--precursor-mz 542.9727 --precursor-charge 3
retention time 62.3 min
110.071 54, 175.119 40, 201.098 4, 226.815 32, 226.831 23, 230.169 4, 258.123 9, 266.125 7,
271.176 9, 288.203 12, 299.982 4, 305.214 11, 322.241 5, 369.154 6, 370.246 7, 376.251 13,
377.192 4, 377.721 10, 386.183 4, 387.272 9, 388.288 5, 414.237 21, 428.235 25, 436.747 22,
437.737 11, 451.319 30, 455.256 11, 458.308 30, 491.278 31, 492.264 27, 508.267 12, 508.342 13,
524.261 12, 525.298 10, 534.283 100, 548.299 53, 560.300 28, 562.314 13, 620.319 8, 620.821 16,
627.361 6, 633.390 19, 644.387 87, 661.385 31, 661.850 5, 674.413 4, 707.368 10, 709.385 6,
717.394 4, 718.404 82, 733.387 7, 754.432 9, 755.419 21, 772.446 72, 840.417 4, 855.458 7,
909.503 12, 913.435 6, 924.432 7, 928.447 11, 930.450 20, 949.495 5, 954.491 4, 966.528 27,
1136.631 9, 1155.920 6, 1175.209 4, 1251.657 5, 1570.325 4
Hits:
1. (tmtpro)-ADGIGHQWAVLR, probability 0.99
Mods: a TMTpro tag on the N-terminus
Chemical formula: C67[13C]7H116N20[15N]2O19
Theoretical neutral mass: 1625.8963 Da
Mass error: +0.0 ppm
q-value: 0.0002
From protein: Peptidase S1 domain-containing protein (Bd0072, Q6MRK6)
Residues: 103-114
Protein's organism: Bdellovibrio bacteriovorus
Measured neutral mass: 1625.896 Da
Order taken from the database: none
Labelled peaks:
| m/z | ion |
|---|---|
| 644.387 | y5 |
| 718.404 | b5 |
| 772.446 | y6 |
| 110.071 | Imm-H |
| 548.299 | b3 |
| 175.119 | y1 |
| 491.278 | b2 |
| 661.385 | b4 |
| 458.308 | y4 |
| 560.300 | y10-NH3++ |
| 492.264 | b7++ |
| 966.528 | y8 |
| 428.235 | b6++ |
| 755.419 | y6-NH3 |
| 633.390 | a4 |
| 620.821 | b9++ |
| 376.251 | b1 |
| 288.203 | y2 |
| 909.503 | y7 |
| 305.214 | tag ion |
| 455.256 | y7++ |
| 258.123 | WA internal |
| 1136.631 | y10 |
| 271.176 | y2-NH3 |
| 387.272 | y3 |
| 855.458 | b6 |
| 266.125 | HQ internal |
| 370.246 | y3-NH3 |
| 627.361 | y5-NH3 |
| 1251.657 | y11 |
| 949.495 | y8-NH3 |
| 661.850 | b10-NH3++ |
| 386.183 | QWA internal |

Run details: The sample comes from Bdellovibrio bacteriovorus HD100. Protease: trypsin. Mass spectrometer used: Orbitrap Fusion Lumos.